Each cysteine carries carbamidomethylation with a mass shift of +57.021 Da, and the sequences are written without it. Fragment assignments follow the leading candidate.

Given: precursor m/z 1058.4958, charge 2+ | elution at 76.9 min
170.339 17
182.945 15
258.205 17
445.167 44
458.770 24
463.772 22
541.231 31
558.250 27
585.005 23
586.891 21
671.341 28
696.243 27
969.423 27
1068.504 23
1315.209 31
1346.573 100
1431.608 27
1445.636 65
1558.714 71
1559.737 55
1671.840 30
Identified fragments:
* 969.423 = y8+
* 1068.504 = y9+
* 1346.573 = y11+
* 1445.636 = y12+
* 1558.714 = y13+
* 1671.840 = y14+
* 445.167 = b5+
* 558.250 = b6+
* 671.341 = b7+
* 541.231 = b6-NH3+
Leading candidate: DSNGAILVYDVTDEDSFQK (probable)
Elemental formula: C91H138N22O36; Calculated mass: 2114.9644 Da; Error: +6.0 ppm; Share of listed intensity explained: 61%; Bonds covered: 6 of 18; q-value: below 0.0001; Protein match: Ras-related protein Rab-21 (Rab21, P35282); Residues the ladder does not order: D1-A5, Y9-D10, T12-K19

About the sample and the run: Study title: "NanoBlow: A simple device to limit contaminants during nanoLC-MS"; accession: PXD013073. The sample under study is from Mus musculus. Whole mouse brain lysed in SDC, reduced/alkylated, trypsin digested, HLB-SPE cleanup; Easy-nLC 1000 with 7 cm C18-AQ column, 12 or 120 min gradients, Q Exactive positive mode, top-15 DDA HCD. Proteolysis: trypsin. Instrument: Q Exactive; fragmentation: HCD.